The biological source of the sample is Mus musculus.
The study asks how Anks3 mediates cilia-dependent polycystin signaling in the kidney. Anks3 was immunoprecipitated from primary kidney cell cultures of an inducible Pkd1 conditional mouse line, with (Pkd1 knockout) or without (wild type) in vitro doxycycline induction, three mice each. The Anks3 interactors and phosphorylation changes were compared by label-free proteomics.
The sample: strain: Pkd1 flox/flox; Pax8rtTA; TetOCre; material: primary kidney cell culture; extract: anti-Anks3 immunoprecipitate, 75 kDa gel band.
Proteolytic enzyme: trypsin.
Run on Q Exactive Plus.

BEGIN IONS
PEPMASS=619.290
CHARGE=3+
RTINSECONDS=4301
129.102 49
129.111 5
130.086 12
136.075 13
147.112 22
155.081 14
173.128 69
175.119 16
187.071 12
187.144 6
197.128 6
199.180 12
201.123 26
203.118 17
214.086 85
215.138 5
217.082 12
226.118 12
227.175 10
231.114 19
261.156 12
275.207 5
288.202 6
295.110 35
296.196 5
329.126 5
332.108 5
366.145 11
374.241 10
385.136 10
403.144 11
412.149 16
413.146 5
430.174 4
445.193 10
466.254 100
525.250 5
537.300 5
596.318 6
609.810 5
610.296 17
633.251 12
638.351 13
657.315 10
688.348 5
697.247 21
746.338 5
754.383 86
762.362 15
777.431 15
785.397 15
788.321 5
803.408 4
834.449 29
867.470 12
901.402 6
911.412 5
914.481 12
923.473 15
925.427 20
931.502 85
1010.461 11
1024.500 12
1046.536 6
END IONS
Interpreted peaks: 129.102 y1-18, 130.086 y1-17, 147.112 y1, 231.114 b2-64, 275.207 y2, 295.110 b2, 329.126 internal PGC(+71.04), 332.108 internal DTD, 366.145 b3, 403.144 internal ADTD, 430.174 internal PGC(+71.04)T, 445.193 internal DTDL, 466.254 y8^2+, 633.251 b6-64, 688.348 y12^2+, 697.247 b6, 746.338 b7-64, 777.431 y6, 834.449 y7, 914.481 y8-17, 931.502 y8, 1046.536 y9
Assignment: FM(+15.99)ADTDLDPGC(+71.04)TLNKK
Confidence: moderate
Close rivals: none
Measured neutral mass: 1854.848 Da